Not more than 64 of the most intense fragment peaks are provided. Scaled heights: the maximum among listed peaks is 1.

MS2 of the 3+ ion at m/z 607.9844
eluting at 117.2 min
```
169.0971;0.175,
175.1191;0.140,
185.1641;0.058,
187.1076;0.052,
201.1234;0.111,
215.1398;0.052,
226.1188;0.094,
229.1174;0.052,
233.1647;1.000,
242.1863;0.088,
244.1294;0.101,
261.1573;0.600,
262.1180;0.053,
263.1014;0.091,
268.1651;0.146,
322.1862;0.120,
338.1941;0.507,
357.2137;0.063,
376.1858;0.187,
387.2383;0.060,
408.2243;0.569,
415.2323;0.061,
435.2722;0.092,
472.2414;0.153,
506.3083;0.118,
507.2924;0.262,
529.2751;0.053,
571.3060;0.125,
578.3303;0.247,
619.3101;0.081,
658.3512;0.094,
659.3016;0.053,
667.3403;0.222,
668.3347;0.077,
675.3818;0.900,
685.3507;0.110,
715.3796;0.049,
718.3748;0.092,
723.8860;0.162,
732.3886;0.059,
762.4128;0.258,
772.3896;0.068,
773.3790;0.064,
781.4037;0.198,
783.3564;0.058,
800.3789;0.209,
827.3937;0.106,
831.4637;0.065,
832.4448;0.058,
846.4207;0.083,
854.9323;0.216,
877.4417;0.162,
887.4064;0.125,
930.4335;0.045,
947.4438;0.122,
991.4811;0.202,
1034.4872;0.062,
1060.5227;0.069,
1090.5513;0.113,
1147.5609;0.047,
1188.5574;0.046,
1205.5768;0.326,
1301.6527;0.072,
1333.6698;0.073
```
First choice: IFDLKDVNDSPAVFNK, 99%
PTMs: none; Chemical formula: C83H128N20O26; Monoisotopic mass: 1820.9309 Da; Precursor mass error: +0.3 ppm; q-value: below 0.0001; Source protein: Glutamate--tRNA ligase (gltX, O67271); Order not shown by the fragments: N15-K16
Peaks accounted for:
169.10 int(PA)
201.12 int(DL-CO)
229.12 int(DL)
233.16 a2
242.19 int(LK)
244.13 y2-NH3
261.16 b2
262.12 int(FN)
263.10 int(FD)
268.17 int(PAV)
338.19 y6^2
357.21 int(DLK)
376.19 b3
408.22 y3
415.23 int(PAVF)
472.24 int(DLKD)
507.29 y4
529.28 int(PAVFN)
578.33 y5
658.35 y6-NH3
667.34 y12^2
675.38 y6
723.89 y13^2
732.39 b6
762.41 y7
772.39 b14-H2O^2
781.40 b14^2
831.46 b7
846.42 y15-NH3^2
854.93 y15^2
877.44 y8
991.48 y9
1060.52 b9
1090.55 y10
1147.56 b10
1188.56 y11-NH3
1205.58 y11
1333.67 y12

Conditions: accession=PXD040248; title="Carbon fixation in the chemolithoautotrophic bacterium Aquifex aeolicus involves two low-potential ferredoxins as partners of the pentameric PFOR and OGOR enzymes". Taxonomy: Aquifex aeolicus. Sample details: strain: VF5; material: cells; medium: SME mineral medium with H2/CO2 and thiosulfate; time: late exponential phase; extract: soluble fraction. Proteolytic enzyme: trypsin. Fragment spectra were generated by HCD and measured on Q Exactive.